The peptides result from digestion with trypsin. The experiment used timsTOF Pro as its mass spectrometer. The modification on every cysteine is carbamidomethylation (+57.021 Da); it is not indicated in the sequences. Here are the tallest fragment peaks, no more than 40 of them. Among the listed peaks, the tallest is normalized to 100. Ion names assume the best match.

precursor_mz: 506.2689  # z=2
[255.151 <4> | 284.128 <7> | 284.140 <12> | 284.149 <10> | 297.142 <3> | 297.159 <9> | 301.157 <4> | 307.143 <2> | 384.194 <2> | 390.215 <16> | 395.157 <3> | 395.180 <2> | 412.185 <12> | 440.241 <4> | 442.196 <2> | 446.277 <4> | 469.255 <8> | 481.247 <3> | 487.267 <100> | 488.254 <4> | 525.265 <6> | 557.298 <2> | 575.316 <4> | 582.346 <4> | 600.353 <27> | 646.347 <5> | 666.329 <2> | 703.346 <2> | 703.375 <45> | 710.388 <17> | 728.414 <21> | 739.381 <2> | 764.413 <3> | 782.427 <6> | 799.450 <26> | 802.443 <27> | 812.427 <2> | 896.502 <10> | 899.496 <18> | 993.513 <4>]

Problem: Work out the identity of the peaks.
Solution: y3 390.215 | y4 487.267 | y5 600.353 | y6 728.414 | y7 799.450 | y8 896.502 | b3 284.128 | b4 412.185 | b5 525.265 | y4-18 469.255 | y7-17 782.427 | y8-17^2+ 440.241 | b4-17 395.157 | int PW 284.140 | int PAQ 297.159

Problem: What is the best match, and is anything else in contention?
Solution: DPAQIPWGK
Confidence: high
Likely interfering peptide: IPVGAETLGR (2+), giving y4 446.277 | y5 575.316 | y7 703.375 | y8 802.443 | y9 899.496